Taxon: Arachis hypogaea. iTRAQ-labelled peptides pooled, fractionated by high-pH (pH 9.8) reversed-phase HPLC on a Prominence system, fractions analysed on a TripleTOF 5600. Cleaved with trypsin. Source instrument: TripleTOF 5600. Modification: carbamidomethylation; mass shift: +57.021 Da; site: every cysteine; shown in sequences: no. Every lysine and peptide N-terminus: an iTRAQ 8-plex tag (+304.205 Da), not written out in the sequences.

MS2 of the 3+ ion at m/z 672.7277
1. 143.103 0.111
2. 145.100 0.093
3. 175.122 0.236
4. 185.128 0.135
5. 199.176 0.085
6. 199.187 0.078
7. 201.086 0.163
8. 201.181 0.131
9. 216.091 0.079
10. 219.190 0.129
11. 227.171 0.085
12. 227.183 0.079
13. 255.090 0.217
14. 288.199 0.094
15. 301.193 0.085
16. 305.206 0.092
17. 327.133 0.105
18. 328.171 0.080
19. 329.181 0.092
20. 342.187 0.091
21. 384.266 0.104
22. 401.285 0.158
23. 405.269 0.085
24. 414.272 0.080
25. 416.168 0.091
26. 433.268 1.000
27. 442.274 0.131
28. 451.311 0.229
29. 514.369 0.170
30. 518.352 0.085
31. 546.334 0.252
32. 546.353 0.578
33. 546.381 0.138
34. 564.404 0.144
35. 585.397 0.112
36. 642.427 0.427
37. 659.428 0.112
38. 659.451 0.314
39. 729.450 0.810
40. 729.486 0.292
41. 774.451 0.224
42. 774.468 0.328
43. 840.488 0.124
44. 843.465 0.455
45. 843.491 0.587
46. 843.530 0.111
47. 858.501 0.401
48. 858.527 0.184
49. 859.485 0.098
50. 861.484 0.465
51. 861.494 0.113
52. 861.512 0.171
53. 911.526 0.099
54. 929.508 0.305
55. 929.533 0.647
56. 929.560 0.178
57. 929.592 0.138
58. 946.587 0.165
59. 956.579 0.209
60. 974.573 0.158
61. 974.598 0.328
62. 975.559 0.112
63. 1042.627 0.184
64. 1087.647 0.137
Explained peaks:
y1 +R 175.122
y2 +L 288.199
y3 +L 401.285
y4 +L 514.369
y5 +A 585.397
y6 +G 642.427
y7 +S 729.450
y8 +E 858.501
y9 +A 929.533
y10 +L 1042.627
b1 +Q 433.268
b2 +L 546.353
b3 +L 659.428
b4 +D 774.468
b5 +S 861.494
b6 +L 974.573
b7 +L 1087.647
y3-NH3 384.266
y8-H2O 840.488
y9-H2O 911.526
b5-H2O 843.491
b6-H2O 956.579
a1 405.269
a2 518.352
a6 946.587
internal-LA 185.128
internal-AE 201.086
internal-SGAL 329.181
Potential peptides:
1. QLLDSLLAESGALLLR 0.99
Molecular formula: C83[13C]7H158N23[15N]O27
Calculated mass: 2015.1933 Da
Precursor error: -15.9 ppm
Matched intensity: 56%
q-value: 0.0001
Neutral mass: 2015.161 Da
Residues the ladder does not order: none